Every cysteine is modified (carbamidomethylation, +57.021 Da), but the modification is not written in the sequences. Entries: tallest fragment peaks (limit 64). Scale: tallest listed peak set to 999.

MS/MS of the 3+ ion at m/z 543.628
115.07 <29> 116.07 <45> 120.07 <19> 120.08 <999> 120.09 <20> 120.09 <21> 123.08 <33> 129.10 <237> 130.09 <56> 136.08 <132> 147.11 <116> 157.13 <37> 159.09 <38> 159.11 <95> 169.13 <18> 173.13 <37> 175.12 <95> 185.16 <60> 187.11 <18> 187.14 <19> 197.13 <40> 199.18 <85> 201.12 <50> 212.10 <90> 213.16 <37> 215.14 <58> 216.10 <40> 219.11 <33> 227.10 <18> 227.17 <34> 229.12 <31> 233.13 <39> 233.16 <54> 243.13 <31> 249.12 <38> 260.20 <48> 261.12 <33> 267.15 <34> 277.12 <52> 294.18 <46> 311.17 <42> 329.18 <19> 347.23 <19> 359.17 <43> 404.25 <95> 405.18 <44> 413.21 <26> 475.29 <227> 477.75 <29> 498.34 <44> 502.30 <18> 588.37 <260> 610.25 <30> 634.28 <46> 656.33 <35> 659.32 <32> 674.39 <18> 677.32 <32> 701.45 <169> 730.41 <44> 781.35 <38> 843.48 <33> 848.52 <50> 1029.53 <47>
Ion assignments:
mz,ion
147.11,y1
260.20,y2
347.23,y3
404.25,y4
475.29,y5
588.37,y6
701.45,y7
848.52,y8
277.12,b2
405.18,b3
634.28,b6
781.35,b7
129.10,y1-H2O
130.09,y1-NH3
249.12,a2
173.13,int SL-CO
199.18,int LL-CO
201.12,int SL
216.10,int QS
219.11,int AF
227.17,int LL
329.18,int LAGS
120.08,imm(F)
Sequence: FEQSAAFFLLAGSLK
P(correct): 99%
PTMs: none; Elemental formula: C78H117N17O21; Monoisotopic mass: 1627.8610 Da; Matched intensity: 63%; Bond coverage: 11 of 14; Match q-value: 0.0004; Protein: DmX-like protein 2 (Dmxl2, Q8BPN8); Measured neutral mass: 1627.862 Da; Order not fixed by the main ion series: F1-E2, S4-A6

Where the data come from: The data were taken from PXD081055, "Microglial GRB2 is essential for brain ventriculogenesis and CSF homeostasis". The biological source of the sample is Mus musculus. The study asks how loss of the adaptor protein GRB2 in microglia affects brain development and cerebrospinal fluid homeostasis. Whole brains from control (Grb2 fl/fl) mice and hydrocephalic mice with microglia-specific Grb2 deletion (Cx3cr1-Cre Grb2 fl/fl) were compared by label-free proteomics. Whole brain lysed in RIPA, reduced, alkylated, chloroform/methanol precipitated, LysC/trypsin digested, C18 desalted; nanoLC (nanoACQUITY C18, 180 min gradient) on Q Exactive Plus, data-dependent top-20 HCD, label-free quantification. The sample: material: whole brain; genotype: wild type (Grb2 fl/fl control). Enzyme: trypsin. Instrument: Q Exactive Plus (fragmentation by HCD).